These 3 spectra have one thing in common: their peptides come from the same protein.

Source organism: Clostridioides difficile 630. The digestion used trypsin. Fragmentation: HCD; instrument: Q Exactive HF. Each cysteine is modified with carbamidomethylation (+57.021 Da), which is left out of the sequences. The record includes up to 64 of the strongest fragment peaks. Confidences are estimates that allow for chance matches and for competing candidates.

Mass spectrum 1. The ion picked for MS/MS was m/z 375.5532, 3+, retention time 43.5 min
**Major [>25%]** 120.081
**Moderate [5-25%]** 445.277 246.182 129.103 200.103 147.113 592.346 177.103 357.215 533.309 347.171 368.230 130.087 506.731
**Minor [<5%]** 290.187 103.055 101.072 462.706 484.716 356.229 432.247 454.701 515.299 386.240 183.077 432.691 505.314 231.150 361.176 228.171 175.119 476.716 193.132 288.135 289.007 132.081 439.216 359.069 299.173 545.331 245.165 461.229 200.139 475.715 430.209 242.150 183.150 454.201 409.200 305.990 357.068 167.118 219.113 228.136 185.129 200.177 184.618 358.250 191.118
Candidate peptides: {"KVGTFFAQVK": "99%"}
Assigned peaks: 147.113 (y1), 246.182 (y2), 445.277 (y4), 592.346 (y5), 228.171 (b2), 386.240 (b4), 533.309 (b5), 129.103 (y1-H2O), 130.087 (y1-NH3), 356.229 (y3-H2O), 357.215 (y3-NH3), 368.230 (b4-H2O), 184.618 (b4-H2O++), 515.299 (b5-H2O), 200.177 (a2), 505.314 (a5), 191.118 (int FA-CO), 200.103 (int AQ), 200.139 (int QV-CO), 219.113 (int FA), 228.136 (int QV), 299.173 (int AQV), 347.171 (int FAQ), 101.072 (Q immonium), 120.081 (F immonium)

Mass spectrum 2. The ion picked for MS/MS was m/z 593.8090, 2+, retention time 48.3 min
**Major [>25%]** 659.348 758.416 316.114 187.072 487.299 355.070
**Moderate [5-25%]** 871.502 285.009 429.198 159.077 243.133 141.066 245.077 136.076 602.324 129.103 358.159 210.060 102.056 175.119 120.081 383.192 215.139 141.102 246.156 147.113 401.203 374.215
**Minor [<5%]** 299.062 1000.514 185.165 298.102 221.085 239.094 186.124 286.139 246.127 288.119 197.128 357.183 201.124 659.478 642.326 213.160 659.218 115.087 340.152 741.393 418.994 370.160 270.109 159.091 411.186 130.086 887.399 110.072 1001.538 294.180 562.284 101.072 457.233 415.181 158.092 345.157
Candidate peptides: {"ADELVGDLQAR": "99%"}
Assigned peaks: 175.119 (y1), 246.156 (y2), 374.215 (y3), 487.299 (y4), 602.324 (y5), 659.348 (y6), 758.416 (y7), 871.502 (y8), 187.072 (b2), 316.114 (b3), 429.198 (b4), 158.092 (y1-NH3), 642.326 (y6-NH3), 741.393 (y7-NH3), 298.102 (b3-H2O), 411.186 (b4-H2O), 159.077 (a2), 288.119 (a3), 401.203 (a4), 185.165 (int LV-CO), 213.160 (int LV), 215.139 (int EL-CO), 243.133 (int EL), 245.077 (int DE), 286.139 (int GDL), 340.152 (int DEL-H2O), 358.159 (int DEL), 457.233 (int DELV), 101.072 (Q immonium), 102.056 (E immonium)

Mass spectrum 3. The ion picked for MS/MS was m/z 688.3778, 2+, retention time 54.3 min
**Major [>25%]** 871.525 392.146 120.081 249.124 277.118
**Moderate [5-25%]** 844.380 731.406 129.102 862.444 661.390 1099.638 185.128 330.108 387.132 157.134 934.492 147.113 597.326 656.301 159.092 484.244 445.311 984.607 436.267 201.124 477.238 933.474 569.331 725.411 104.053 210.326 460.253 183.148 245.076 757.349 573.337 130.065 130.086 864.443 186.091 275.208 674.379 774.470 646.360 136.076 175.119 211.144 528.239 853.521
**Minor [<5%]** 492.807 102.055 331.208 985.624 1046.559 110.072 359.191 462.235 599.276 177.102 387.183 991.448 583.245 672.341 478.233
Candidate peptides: {"FEDLPISEGIKK": "99%"}
Assigned peaks: 147.113 (y1), 275.208 (y2), 445.311 (y4), 661.390 (y6), 774.470 (y7), 871.525 (y8), 436.267 (y8++), 984.607 (y9), 492.807 (y9++), 1099.638 (y10), 277.118 (b2), 392.146 (b3), 129.102 (y1-H2O), 130.086 (y1-NH3), 853.521 (y8-H2O), 249.124 (a2), 183.148 (int LP-CO), 201.124 (int IS), 211.144 (int LP), 245.076 (int ED), 597.326 (int PISEGI), 102.055 (E immonium), 120.081 (F immonium)

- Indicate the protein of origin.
  ATP-dependent RNA helicase CshA (CD630_07610, Q189V7).

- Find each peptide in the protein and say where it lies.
  FEDLPISEGIKK (6-17), ADELVGDLQAR (256-266), KVGTFFAQVK (381-390).

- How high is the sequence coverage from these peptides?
  Of 537 residues, they cover 33 (6%).